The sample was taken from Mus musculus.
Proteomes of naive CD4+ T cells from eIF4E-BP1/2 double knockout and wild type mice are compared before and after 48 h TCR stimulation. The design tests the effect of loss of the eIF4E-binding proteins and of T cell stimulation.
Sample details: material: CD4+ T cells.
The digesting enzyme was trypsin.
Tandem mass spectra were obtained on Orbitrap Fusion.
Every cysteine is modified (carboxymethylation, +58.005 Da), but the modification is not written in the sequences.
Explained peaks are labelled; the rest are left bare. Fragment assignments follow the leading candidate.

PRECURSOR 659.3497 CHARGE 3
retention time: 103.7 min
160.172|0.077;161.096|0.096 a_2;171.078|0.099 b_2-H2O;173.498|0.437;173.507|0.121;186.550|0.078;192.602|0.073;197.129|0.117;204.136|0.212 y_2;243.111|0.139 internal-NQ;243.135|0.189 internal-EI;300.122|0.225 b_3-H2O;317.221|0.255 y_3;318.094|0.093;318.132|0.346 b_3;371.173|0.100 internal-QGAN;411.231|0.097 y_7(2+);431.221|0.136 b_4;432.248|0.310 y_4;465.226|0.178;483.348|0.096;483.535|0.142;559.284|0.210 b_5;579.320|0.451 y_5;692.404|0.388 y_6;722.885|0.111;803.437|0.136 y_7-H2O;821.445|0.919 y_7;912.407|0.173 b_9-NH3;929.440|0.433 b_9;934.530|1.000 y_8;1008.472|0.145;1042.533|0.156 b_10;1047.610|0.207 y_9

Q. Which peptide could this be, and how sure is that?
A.
  TSEIQGANQLLELFDLGK, very strong

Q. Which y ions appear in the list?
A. y2, y3, y4, y5, y6, y7, y8 and y9.

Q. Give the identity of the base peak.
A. m/z 934.530 represents y_8, namely the last 8 residues (LELFDLGK), charge 1+.